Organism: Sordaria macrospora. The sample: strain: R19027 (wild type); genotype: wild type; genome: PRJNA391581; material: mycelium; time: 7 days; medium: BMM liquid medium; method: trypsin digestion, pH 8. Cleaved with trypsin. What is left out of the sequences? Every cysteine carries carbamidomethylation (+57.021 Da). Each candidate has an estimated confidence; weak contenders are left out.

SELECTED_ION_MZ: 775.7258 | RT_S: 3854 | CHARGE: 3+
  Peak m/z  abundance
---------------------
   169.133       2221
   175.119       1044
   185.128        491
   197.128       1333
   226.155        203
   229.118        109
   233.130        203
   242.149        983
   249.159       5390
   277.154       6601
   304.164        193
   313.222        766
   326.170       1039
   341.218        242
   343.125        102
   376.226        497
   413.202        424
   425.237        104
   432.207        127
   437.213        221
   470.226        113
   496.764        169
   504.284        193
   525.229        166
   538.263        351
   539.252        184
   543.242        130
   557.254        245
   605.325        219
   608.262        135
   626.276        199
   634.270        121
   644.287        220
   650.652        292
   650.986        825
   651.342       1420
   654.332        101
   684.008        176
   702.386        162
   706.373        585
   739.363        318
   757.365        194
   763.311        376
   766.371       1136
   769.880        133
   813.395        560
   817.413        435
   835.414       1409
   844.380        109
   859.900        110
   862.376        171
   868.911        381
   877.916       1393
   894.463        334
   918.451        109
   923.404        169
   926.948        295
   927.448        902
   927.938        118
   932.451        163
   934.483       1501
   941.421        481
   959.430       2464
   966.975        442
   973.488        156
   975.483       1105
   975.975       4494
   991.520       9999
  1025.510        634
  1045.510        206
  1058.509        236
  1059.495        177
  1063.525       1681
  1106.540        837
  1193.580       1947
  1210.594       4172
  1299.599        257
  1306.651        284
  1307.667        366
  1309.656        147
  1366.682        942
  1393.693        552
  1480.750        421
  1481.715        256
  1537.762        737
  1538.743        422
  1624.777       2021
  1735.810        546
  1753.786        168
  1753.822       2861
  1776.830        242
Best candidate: LYVPVESGSSLSDPKDLTFDR (confidence 0.99)
Modified residues: none
Theoretical neutral mass: 2324.1536 Da
Mass error: +0.8 ppm
Explained intensity: 59%
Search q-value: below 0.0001
Protein: Phenol 2-monooxygenase (SMACR_03046, A0A8S8ZU06)
Residues: 264-284
Taxon: Sordaria macrospora
Measured neutral mass: 2324.156 Da
Residues the ladder does not order: L1-Y2, F19-D20
Assignments:
175.12 y1
437.21 y3
538.26 y4
651.34 y5
326.17 y5(2+)
766.37 y6
894.46 y7
991.52 y8
1106.54 y9
1193.58 y10
1306.65 y11
1393.69 y12
1480.75 y13
1537.76 y14
1624.78 y15
1753.82 y16
926.95 y17(2+)
975.48 y18(2+)
650.65 y18(3+)
277.15 b2
376.23 b3
1735.81 y16-18
868.91 y16-17(2+)
918.45 y17-17(2+)
966.98 y18-17(2+)
249.16 a2
169.13 int VP-28
197.13 int VP
226.16 int PK
229.12 int VE
413.20 int PVES
425.24 int VPVE
470.23 int PVESG
557.25 int PVESGS
Further peaks fit a co-eluting peptide: ALGVFEVETTSLER (2+), giving b2 185.13, b3 242.15, b4 341.22, y5 605.33, y6 706.37, y7 835.41, y8 934.48, y9 1063.53, y10 1210.59, y11 1309.66, y12 1366.68